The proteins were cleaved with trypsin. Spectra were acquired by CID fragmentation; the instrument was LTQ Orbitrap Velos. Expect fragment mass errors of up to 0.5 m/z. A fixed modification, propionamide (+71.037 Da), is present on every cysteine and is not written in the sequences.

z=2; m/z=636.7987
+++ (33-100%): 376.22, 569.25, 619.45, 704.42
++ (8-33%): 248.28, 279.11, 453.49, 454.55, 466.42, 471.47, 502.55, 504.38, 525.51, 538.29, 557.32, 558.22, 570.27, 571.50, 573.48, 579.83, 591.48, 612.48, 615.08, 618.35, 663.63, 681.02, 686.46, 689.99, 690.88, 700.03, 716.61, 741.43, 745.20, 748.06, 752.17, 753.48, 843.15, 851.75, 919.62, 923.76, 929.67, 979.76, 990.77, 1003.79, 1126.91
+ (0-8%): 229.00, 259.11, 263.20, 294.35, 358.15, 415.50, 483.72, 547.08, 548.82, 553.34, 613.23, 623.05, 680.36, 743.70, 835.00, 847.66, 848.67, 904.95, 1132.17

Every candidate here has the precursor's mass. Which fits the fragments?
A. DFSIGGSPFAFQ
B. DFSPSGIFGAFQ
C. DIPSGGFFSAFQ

Candidate B. The b and y ion matches total 6 for A, 9 for B and 4 for C.

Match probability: 0.95
Peak assignments:
ion	m/z
b2	263.20
y2	294.35
y5	569.25
y5 isotope	570.27
b6-H2O	573.48
b6	591.48
b7-H2O	686.46
b7	704.42
b8	851.75
y9	923.76
b10	979.76
b11	1126.91